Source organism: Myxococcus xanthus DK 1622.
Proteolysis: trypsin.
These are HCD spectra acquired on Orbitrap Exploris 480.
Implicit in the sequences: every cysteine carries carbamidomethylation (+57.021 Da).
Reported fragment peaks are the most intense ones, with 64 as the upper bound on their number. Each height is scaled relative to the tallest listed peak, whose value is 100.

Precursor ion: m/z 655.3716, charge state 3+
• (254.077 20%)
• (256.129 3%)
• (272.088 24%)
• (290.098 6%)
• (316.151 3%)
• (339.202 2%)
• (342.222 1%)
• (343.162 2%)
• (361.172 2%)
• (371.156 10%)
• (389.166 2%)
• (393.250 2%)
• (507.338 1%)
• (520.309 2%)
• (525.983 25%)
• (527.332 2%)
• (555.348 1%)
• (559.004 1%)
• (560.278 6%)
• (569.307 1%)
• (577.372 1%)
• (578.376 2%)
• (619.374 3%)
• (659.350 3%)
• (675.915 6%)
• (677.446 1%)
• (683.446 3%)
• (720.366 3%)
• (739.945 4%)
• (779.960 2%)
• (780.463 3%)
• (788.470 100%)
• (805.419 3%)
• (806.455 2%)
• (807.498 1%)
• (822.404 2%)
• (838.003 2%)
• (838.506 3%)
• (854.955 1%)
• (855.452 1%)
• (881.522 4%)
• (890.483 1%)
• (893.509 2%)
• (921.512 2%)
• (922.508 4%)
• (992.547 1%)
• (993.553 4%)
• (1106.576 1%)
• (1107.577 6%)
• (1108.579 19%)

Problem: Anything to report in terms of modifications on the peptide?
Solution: The answer is no.

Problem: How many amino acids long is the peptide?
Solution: Peptide length = 18 residues.

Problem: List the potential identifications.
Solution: DSSVPQLQVVLDRPALAR
Assignment confidence: 99%
Not ruled out: none

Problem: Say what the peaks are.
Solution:
527.332 → y5
342.222 → y6++
555.348 → y10++
619.374 → y11++
675.915 → y12++
739.945 → y13++
788.470 → y14++
838.003 → y15++
559.004 → y15+++
881.522 → y16++
290.098 → b3
389.166 → b4
779.960 → y14-NH3++
272.088 → b3-H2O
371.156 → b4-H2O
361.172 → a4
339.202 → int(PQL)
780.463 → y14-NH3++ 13C
838.506 → y15++ 13C